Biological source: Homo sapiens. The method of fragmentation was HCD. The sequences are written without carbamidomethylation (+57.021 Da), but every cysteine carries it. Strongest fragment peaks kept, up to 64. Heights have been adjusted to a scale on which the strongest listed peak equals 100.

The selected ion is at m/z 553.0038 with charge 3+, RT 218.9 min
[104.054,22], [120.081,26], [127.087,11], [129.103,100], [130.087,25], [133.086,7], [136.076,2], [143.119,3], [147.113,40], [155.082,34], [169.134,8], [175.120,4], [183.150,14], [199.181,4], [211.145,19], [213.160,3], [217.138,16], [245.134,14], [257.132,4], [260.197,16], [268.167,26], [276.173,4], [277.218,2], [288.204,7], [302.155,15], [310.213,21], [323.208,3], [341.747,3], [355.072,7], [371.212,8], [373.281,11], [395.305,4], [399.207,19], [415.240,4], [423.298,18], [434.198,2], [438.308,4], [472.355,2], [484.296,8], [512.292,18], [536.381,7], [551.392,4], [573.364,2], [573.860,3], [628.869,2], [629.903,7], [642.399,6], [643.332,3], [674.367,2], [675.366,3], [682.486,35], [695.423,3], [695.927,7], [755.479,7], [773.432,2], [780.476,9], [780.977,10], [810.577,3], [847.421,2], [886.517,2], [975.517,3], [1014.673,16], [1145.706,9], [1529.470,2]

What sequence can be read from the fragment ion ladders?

The neutral mass calculated from the precursor m/z 553.0038 and charge 3+ is 1655.990 Da.

y series | from C-terminus | start H2O + H+ (19.018):
y1 147.113: +128.095 = K
y2 260.197: +113.084 = L/I
y3 373.281: +113.084 = L/I
y4 472.355: +99.074 = V
y6 682.486: +210.131 = a gap that fits L/I + P (order open)
y7 810.577: +128.091 = K
y9 1014.673: +204.096 = a gap that fits F + G (order open)
y10 1145.706: +131.033 = M
Subtract the last y ion from the whole peptide (MH+): 511.29 = a gap (residues unknown)

b ladder, starting at 1.007 for a proton, read from the N-terminus:
b2 155.082: +154.075 = a gap that fits G + P (order open)
b3 268.167: +113.085 = L/I
b4 399.207: +131.040 = M
b5 512.292: +113.085 = L/I
b6 643.332: +131.040 = M
b8 847.421: +204.089 = a gap that fits F + G (order open)
b9 975.517: +128.096 = K

These singly charged ions give only part of the sequence: (154.075 Da)LMLM(204.089 Da)K(210.131 Da)VLLK. Read L as L or I.

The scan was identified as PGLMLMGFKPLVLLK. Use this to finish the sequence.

154.075: PG, 154.074 by calculation
204.089: GF, 204.090 by calculation
210.131: PL, 210.137 by calculation
Peptide mass: 1655.987 Da (calculated).

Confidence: almost certain
Fragment assignments:
y1: 147.113
y2: 260.197
y3: 373.281
y4: 472.355
y6: 682.486
y6^2: 341.747
y7: 810.577
y9: 1014.673
y10: 1145.706
y10^2: 573.364
y11^2: 629.903
y12^2: 695.423
y14^2: 780.476
b2: 155.082
b3: 268.167
b4: 399.207
b5: 512.292
b6: 643.332
b8: 847.421
b9: 975.517
y1-18: 129.103
y1-17: 130.087
a2: 127.087
a4: 371.212
a5: 484.296
internal-PL-28: 183.150
internal-PL: 211.145
internal-LV: 213.160
internal-LM-28: 217.138
internal-LM: 245.134
internal-FK: 276.173
internal-GLM: 302.155
internal-PLV: 310.213
internal-GLML: 415.240
internal-PLVL: 423.298
internal-KPLV: 438.308
internal-PLVLL: 536.381
imm. M: 104.054
imm. F: 120.081
y14^2 13C: 780.977